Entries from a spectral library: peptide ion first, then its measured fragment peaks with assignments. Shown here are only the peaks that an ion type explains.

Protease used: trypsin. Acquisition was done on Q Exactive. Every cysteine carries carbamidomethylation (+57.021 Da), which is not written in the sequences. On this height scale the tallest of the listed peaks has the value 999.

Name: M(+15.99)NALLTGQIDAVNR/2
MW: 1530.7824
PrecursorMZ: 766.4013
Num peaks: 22
175.12 202 y1
187.14 120 LT-28 internal
197.13 56 LT-18 internal
198.09 78 b2-64
215.14 85 LT internal
245.06 59 b2-17
262.09 586 b2
269.12 157 b3-64
289.16 71 y2
316.10 73 b3-17
333.12 999 b3
418.21 69 a4
446.21 240 b4
459.27 353 y4
574.30 155 y5
687.38 117 y6
872.46 426 y8
956.49 68 y9-17
973.51 748 y9
1086.59 656 y10
1199.68 382 y11
1270.72 114 y12
Certainty: 99%

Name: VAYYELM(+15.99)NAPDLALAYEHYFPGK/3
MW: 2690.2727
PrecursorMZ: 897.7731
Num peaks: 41
171.11 264 b2
204.13 150 y2
207.11 90 AY-28 internal
213.09 247 PD internal
235.11 102 AY internal
261.13 147 LM(+15.99) internal
262.09 213 M(+15.99)N internal
265.12 82 YE-28 internal
283.18 78 y3-18
284.12 68 APD internal
293.11 292 YE internal
299.14 383 YY-28 internal
301.19 999 y3
326.17 154 PDL internal
327.13 196 YY internal
333.12 248 M(+15.99)NA internal
334.18 420 b3
375.17 108 LM(+15.99)N internal
397.21 165 APDL internal
398.17 101 AYY internal
406.20 111 YEL internal
446.21 106 LM(+15.99)NA internal
448.20 62 HYF internal
448.26 277 y4
456.18 161 YYE internal
527.21 102 AYYE internal
611.32 109 y5
626.28 63 b5
748.38 192 y6
810.91 158 y14^2
877.42 129 y7
1040.49 238 y8
1071.48 94 b9
1111.52 316 y9
1224.61 259 y10
1295.64 173 y11
1408.74 78 y12
1409.73 80 y12 M+1
1506.72 67 y13-17
1620.81 532 y14
1621.81 588 y14 M+1
Certainty: 99%